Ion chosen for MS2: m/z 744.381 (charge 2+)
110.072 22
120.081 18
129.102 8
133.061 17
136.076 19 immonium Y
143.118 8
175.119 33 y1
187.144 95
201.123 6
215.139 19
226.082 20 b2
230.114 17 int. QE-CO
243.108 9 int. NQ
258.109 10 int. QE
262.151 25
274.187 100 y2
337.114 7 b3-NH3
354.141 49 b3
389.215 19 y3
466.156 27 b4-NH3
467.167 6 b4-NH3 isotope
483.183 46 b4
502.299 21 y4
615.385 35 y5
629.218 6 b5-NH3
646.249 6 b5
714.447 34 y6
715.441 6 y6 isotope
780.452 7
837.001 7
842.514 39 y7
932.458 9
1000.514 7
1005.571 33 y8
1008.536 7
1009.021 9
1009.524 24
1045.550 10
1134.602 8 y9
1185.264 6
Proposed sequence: [Ammonia-loss]-QNQEYQVLLDVR [99%]
Mods: ammonia loss on the N-terminus; Theoretical neutral mass: 1486.7416 Da; Backbone bonds with an ion: 10 of 11

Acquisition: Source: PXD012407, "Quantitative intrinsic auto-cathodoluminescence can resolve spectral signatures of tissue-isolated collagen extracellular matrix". Instrument = Q Exactive.